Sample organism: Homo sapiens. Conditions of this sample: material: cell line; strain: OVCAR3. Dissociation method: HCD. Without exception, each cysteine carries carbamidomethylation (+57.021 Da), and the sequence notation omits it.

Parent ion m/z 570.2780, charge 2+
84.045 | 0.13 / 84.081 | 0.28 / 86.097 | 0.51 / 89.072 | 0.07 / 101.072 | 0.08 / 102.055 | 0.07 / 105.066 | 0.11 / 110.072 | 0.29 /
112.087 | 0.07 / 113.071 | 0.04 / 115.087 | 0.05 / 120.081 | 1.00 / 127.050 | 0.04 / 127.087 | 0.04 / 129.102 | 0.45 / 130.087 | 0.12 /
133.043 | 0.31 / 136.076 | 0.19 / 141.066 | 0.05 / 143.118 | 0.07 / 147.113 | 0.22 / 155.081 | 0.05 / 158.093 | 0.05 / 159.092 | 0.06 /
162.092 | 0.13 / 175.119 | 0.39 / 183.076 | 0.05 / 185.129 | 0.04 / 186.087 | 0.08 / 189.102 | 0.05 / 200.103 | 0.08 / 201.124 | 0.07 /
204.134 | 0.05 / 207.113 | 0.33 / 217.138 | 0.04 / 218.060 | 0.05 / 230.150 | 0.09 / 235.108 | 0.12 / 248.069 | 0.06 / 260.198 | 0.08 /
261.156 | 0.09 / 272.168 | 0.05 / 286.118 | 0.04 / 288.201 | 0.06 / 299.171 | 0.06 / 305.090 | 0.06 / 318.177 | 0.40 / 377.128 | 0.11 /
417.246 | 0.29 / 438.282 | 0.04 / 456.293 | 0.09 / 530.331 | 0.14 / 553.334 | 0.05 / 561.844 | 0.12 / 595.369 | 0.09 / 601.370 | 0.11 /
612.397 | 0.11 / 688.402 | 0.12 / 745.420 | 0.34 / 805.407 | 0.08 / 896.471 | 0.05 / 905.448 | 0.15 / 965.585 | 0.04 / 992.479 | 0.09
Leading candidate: FSCGSAIVGGGK (almost certain, 99%)
Molecular formula: C48H78N14O16S
Calculated monoisotopic mass: 1138.5441 Da
Intensity explained: 62%
Bond coverage: 11 of 11
Organism: Homo sapiens
Observed mass: 1138.541 Da
Order taken from the database: none
Marked peaks: 84.081 [K-NH3 immonium], 86.097 [L/I immonium], 120.081 [F immonium], 129.102 [y_1-H2O+], 130.087 [y_1-NH3+], 133.043 [C(cam) immonium], 147.113 [y_1+], 185.129 [internal AI], 204.134 [y_2+], 207.113 [a_2+], 218.060 [internal CG], 235.108 [b_2+], 248.069 [internal SC], 261.156 [y_3+], 305.090 [internal SCG], 318.177 [y_4+], 377.128 [b_3-H2O+], 417.246 [y_5+], 530.331 [y_6+], 601.370 [y_7+], 688.402 [y_8+], 745.420 [y_9+], 905.448 [y_10+], 992.479 [y_11+]